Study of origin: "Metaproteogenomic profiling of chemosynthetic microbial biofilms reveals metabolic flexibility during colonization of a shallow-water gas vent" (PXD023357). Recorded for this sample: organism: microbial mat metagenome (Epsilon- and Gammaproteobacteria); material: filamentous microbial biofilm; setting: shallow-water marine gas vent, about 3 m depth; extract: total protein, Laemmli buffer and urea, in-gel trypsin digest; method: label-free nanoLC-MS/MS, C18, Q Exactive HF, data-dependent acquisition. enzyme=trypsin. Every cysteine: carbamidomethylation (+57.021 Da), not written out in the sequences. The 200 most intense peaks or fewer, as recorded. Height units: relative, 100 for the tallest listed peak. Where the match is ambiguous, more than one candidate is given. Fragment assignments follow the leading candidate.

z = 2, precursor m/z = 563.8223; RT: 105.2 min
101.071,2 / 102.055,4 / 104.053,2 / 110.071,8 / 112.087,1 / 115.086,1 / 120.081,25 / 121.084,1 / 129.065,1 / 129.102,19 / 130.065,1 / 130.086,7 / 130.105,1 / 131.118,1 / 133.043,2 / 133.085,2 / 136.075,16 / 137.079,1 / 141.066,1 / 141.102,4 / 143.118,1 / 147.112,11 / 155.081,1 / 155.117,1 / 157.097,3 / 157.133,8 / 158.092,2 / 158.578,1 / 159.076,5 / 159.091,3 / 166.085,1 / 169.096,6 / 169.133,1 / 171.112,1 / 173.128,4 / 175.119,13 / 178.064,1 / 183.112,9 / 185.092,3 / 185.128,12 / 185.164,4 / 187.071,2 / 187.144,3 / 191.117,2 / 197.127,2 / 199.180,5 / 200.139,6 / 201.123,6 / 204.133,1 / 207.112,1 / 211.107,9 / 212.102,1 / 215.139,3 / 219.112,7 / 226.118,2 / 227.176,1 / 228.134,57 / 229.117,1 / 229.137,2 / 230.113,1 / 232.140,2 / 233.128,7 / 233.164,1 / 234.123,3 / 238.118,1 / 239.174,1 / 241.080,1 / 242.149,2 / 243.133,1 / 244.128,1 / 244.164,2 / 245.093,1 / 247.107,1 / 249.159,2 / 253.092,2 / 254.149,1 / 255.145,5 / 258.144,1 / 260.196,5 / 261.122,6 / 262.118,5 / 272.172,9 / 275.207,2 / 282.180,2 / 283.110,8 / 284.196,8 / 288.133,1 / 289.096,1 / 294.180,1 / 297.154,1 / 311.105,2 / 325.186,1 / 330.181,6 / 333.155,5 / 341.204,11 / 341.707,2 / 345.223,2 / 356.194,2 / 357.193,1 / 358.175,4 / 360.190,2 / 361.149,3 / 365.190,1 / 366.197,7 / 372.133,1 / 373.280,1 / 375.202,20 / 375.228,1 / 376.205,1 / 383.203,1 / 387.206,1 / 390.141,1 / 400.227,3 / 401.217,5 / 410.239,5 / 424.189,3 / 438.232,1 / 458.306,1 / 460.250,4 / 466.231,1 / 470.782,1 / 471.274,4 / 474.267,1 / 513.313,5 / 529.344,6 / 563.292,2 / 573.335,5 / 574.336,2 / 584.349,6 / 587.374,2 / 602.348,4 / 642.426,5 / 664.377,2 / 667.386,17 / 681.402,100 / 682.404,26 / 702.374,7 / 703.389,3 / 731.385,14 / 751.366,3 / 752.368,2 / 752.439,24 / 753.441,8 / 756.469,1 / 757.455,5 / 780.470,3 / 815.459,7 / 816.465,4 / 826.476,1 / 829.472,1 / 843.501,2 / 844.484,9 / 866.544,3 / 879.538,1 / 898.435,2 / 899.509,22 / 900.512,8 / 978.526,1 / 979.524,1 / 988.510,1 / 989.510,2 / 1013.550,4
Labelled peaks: 175.12: y1 +R | 272.17: y2 +P | 400.23: y3 +Q | 513.31: y4 +I | 584.35: y5 +A | 681.40: y6 +P | 341.20: y6 2+ | 752.44: y7 +A | 899.51: y8 +F | 1013.55: y9 +N | 228.13: b2 +LN | 375.20: b3 +F | 158.09: y1-NH3 | 255.15: y2-NH3 | 383.20: y3-NH3 | 664.38: y6-NH3 | 211.11: b2-NH3 | 358.18: b3-NH3 | 200.14: a2 | 141.10: int. AP-CO | 157.13: int. AI-CO | 169.10: int. AP | 185.13: int. AI | 191.12: int. FA-CO | 219.11: int. FA | 226.12: int. QP | 234.12: int. NF-CO | 242.15: int. IQ | 262.12: int. NF | 282.18: int. PAI | 333.16: int. NFA | 410.24: int. PAIQ | 101.07: immonium Q | 112.09: immonium R-NH3 | 120.08: immonium F | 121.08: immonium F M+1 | 229.14: b2 M+1 | 341.71: y6 2+ M+1 | 376.21: b3 M+1 | 682.40: y6 M+1 | 753.44: y7 M+1 | 900.51: y8 M+1
Rank 1: LNFAPAIQPR [firm]
Modified residues: none
Monoisotopic mass: 1125.6295 Da
Error: +0.5 ppm
Intensity explained: 54%
Cleavages seen: 9 of 9
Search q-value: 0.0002
Observed mass: 1125.630 Da
Order not shown by the fragments: none